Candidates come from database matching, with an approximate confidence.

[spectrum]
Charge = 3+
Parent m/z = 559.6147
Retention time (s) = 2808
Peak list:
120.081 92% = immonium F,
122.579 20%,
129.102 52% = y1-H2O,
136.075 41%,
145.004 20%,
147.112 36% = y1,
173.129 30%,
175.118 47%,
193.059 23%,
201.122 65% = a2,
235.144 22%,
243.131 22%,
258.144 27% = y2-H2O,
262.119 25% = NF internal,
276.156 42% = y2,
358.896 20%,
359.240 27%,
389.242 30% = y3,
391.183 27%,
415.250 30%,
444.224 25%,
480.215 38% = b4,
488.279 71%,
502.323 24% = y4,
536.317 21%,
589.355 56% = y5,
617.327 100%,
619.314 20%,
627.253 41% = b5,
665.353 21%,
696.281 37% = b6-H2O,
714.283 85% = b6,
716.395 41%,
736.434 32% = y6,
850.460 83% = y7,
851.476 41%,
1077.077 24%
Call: DLHNM[+15.9949]SLNFSILEK (0.99)
Formula: C73H117N19O24S; Mass error: -1.0 ppm; Share of listed intensity explained: 52%; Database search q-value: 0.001; Precursor neutral mass: 1675.822 Da

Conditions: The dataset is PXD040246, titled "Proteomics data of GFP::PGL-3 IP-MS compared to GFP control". The sample originates from Caenorhabditis elegans. The sample: material: embryos; treatment: heat stress (26 °C); extract: GFP-Trap immunoprecipitation. The peptides result from digestion with trypsin. Instrument: Orbitrap Exploris 480, HCD.